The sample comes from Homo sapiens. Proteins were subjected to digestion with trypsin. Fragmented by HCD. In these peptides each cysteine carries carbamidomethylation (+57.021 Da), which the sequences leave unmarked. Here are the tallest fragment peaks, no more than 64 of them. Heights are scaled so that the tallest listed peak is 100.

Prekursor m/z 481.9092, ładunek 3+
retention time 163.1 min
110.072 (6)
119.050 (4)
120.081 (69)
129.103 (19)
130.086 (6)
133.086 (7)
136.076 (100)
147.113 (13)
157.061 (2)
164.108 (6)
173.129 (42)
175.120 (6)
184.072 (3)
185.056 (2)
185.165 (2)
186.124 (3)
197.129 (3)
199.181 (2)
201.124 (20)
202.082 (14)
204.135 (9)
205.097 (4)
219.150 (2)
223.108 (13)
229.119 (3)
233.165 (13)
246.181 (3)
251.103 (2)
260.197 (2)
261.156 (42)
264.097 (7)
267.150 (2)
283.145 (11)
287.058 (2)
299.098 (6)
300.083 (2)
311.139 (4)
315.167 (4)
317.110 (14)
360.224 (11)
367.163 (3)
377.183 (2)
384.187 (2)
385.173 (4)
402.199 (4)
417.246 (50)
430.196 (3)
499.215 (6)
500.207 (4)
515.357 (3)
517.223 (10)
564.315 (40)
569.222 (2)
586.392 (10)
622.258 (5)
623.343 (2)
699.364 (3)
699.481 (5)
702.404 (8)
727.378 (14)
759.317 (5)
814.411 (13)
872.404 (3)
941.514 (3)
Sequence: SLNSDISYFGVGGK (99%)
Mass error: +1.1 ppm | Intensity explained: 81% | Protein: Structural maintenance of chromosomes flexible hinge domain-containing protein 1 (SMCHD1, A6NHR9) | Position in protein: 227-240 | Organism: Homo sapiens | Neutral mass: 1442.706 Da | Residues the ladder does not order: S1-L2
Annotation:
136.076 Y immonium
120.081 F immonium
417.246 y(5)
261.156 y(3)
173.129 a(2)
564.315 y(6)
201.124 b(2)
129.103 y(1)-H2O
727.378 y(7)
202.082 int NS
317.110 int NSD
814.411 y(8)
223.108 int SY-CO
147.113 y(1)
283.145 int YF-CO
360.224 y(4)
517.223 b(5)
204.135 y(2)
130.086 y(1)-NH3
499.215 b(5)-H2O
299.098 int NSD-H2O
385.173 b(4)-NH3
402.199 b(4)
205.097 int FG
311.139 int YF
315.167 b(3)
430.196 int LNSD
186.124 y(2)-H2O
184.072 int NS-H2O
229.119 int DI
251.103 int SY
384.187 b(4)-H2O